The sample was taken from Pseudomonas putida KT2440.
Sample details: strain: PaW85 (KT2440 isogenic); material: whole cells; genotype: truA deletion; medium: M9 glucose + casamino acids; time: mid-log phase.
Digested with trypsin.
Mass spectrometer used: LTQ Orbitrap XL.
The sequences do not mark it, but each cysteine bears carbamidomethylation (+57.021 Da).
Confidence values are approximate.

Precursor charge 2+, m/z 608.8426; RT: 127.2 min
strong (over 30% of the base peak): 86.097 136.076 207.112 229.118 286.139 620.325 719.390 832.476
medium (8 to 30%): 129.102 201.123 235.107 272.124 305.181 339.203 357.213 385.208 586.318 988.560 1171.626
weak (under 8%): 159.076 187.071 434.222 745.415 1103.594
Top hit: LN[+0.9840]GVLVSVETGK (firm, 99%)
Molecular formula: C53H93N13O19
Monoisotopic mass: 1215.6711 Da
Error: -0.3 ppm
Matched intensity: 65%
Interpreted peaks:
86.10: L/I immonium
129.10: y1-H2O
159.08: int(TG)
201.12: a2
229.12: b2
272.12: int(N[+0.9840]GV)
286.14: b3
305.18: y3
357.21: a4
385.21: b4
434.22: y4
620.33: y6
719.39: y7
832.48: y8
988.56: y10
1103.59: y11